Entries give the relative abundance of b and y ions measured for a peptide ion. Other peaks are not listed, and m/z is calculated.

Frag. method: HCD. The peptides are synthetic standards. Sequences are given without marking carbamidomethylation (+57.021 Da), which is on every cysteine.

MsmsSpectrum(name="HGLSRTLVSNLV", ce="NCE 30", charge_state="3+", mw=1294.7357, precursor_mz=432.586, peak_list=[(118.086,36,"y1+"),(195.088,10,"b2+"),(231.170,6,"y2+"),(308.172,3,"b3+"),(326.680,4,"b6++"),(383.222,27,"b7++"),(432.756,34,"b8++"),(476.272,35,"b9++"),(533.294,100,"b10++"),(589.836,4,"b11++"),(765.437,8,"b7+"),(951.537,6,"b9+"),(1065.580,16,"b10+")])

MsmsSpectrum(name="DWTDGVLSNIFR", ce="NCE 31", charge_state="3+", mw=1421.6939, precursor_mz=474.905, peak_list=[(175.119,41,"y1+"),(302.114,23,"b2+"),(322.187,21,"y2+"),(403.161,4,"b3+"),(435.271,12,"y3+"),(549.314,4,"y4+"),(636.346,32,"y5+"),(749.430,100,"y6+"),(848.499,7,"y7+"),(905.520,24,"y8+"),(1020.547,8,"y9+")])

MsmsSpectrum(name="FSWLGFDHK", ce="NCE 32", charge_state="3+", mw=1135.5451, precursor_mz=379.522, peak_list=[(142.589,4,"y2++"),(147.113,12,"y1+"),(200.103,1,"y3++"),(235.108,17,"b2+"),(273.637,5,"y4++"),(284.172,100,"y2+"),(302.148,5,"y5++"),(358.690,3,"y6++"),(399.199,27,"y3+"),(421.187,2,"b3+"),(451.730,1,"y7++"),(495.246,1,"y8++"),(546.267,13,"y4+"),(591.293,1,"b5+"),(603.289,80,"y5+"),(716.373,56,"y6+"),(738.361,1,"b6+"),(902.452,1,"y7+")])

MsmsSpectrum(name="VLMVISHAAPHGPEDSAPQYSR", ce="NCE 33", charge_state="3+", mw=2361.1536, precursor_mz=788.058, peak_list=[(175.119,51,"y1+"),(213.160,100,"b2+"),(344.200,64,"b3+"),(443.269,20,"b4+"),(575.262,23,"y10++"),(650.326,56,"y5+"),(672.302,35,"y12++"),(720.829,37,"y13++"),(756.347,32,"y14++"),(808.395,53,"y7+"),(860.395,46,"y16++"),(903.911,54,"y17++"),(923.422,20,"y8+"),(960.453,45,"y18++"),(1009.988,44,"y19++"),(1075.508,47,"y20++"),(1149.517,27,"y10+"),(1206.539,46,"y11+"),(1440.650,56,"y13+")])

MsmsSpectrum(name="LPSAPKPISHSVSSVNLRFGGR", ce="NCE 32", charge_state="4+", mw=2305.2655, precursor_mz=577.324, peak_list=[(175.119,15,"y1+"),(211.144,17,"b2+"),(298.176,9,"b3+"),(436.230,7,"y4+"),(472.588,7,"y13+++"),(546.799,20,"y10++"),(571.645,60,"y16+++"),(572.321,12,"b17+++"),(596.333,38,"y11++"),(614.343,15,"y17+++"),(639.849,58,"y12++"),(646.694,45,"y18+++"),(670.373,21,"y19+++"),(699.383,59,"y20+++"),(708.379,17,"y13++"),(731.734,25,"y21+++"),(751.895,34,"y14++"),(808.437,8,"y15++"),(856.963,100,"y16++"),(857.978,23,"b17++"),(936.029,7,"b18++"),(969.537,17,"y18++")])

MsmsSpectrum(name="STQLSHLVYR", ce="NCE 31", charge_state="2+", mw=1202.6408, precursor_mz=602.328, peak_list=[(175.119,14,"y1+"),(189.087,12,"b2+"),(317.146,22,"b3+"),(338.182,20,"y2+"),(344.200,7,"y5++"),(387.716,7,"y6++"),(430.230,7,"b4+"),(437.251,24,"y3+"),(444.259,11,"y7++"),(508.288,22,"y8++"),(517.262,2,"b5+"),(550.335,26,"y4+"),(558.812,17,"y9++"),(654.321,5,"b6+"),(687.394,41,"y5+"),(767.405,6,"b7+"),(774.426,100,"y6+"),(866.473,5,"b8+"),(887.510,58,"y7+"),(1015.568,31,"y8+")])